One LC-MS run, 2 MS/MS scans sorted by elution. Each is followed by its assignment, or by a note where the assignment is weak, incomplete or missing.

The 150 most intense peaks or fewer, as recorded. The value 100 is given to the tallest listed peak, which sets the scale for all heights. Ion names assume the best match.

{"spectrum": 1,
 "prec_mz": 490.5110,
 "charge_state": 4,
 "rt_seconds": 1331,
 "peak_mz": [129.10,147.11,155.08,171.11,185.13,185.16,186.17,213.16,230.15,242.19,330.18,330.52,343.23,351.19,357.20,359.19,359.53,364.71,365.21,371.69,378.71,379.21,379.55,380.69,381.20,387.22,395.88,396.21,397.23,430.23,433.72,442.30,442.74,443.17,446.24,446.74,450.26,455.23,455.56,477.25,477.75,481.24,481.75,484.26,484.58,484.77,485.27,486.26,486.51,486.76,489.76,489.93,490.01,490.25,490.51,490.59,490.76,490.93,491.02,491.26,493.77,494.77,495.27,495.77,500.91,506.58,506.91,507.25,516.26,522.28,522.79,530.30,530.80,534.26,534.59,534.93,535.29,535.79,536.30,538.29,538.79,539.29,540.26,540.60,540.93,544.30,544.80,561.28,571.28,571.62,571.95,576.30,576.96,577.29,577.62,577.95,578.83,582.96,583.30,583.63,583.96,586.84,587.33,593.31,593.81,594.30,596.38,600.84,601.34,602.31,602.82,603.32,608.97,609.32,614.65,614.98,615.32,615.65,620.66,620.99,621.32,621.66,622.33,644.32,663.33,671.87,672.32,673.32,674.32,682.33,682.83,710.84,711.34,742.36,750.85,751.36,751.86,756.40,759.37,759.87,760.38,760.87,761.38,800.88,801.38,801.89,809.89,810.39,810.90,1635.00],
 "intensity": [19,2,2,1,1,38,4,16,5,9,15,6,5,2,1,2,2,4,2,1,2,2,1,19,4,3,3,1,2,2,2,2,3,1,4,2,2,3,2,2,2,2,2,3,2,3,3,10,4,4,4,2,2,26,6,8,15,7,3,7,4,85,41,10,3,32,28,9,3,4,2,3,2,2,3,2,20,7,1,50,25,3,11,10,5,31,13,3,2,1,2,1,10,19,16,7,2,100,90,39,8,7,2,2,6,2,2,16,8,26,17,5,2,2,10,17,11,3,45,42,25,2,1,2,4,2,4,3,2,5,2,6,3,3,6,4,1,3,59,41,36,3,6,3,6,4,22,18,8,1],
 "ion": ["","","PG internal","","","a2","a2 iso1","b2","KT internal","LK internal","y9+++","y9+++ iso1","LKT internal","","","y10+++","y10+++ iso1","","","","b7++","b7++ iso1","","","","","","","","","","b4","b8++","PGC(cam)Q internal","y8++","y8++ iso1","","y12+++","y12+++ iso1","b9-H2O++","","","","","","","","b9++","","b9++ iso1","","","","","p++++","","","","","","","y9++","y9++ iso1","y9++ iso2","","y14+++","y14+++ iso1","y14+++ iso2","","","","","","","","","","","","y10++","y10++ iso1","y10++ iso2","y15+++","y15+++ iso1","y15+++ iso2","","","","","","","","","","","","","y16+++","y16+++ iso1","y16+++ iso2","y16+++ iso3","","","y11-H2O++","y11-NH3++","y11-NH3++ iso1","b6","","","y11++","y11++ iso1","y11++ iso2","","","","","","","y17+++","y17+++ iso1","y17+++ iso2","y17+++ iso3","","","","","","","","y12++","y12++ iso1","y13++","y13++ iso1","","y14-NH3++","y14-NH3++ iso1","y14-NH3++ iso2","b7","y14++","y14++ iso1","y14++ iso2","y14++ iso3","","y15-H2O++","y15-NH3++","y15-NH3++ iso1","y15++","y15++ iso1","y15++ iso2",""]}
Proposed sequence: VLKTPGC(cam)QSPGVGRYSPR (firm)

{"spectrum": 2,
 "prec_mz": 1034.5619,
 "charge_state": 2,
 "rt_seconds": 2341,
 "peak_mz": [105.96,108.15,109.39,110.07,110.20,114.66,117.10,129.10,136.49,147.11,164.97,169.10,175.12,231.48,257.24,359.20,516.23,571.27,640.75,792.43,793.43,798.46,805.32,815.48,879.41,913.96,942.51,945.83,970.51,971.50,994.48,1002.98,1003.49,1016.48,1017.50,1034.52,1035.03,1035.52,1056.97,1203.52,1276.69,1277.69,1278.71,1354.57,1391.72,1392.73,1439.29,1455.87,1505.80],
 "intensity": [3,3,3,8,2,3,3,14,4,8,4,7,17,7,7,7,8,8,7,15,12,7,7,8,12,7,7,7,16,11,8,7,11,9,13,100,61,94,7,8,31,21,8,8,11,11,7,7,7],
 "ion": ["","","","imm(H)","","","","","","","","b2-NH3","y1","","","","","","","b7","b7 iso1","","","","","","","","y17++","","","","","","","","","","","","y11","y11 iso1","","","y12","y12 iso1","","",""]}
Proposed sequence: KGHQLLDPYLTVSVDQVR (tentative)

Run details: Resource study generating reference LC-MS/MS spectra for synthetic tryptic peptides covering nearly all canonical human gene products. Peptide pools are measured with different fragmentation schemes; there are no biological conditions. Experimental condition: run type: standard. Ions fragmented via HCD. The sample consists of synthetic peptides.